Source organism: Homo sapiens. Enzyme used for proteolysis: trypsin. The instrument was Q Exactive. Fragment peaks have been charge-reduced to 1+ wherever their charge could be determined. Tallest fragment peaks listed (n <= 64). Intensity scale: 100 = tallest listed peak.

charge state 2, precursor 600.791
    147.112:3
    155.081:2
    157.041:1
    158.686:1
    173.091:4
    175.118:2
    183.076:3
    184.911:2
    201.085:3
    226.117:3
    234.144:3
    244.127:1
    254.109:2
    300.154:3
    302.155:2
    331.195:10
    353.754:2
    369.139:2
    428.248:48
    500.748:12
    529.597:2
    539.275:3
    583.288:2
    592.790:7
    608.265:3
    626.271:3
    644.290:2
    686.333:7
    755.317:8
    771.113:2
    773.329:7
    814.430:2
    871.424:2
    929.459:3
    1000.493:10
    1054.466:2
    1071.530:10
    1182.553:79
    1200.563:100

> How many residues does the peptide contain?
11 residues.

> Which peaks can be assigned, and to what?
147.11 [y1 +K], 234.14 [y2 +S], 331.20 [y3 +P], 428.25 [y4 +P], 686.33 [y6 +EE], 814.43 [y7 +K], 929.46 [y8 +D], 1000.49 [y9 +A], 500.75 [y9++], 1071.53 [y10 +A], 201.09 [b2 +EA], 644.29 [b6], 773.33 [b7 +E], 1054.47 [b10 +PPS], 539.28 [y5-H2O], 183.08 [b2-H2O], 254.11 [b3-H2O], 369.14 [b4-H2O], 626.27 [b6-H2O], 755.32 [b7-H2O], 173.09 [a2], 244.13 [a3], 1200.56 [precursor]

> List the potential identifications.
EAADKEEPPSK
Reliability: confident
Alternative assignments: none found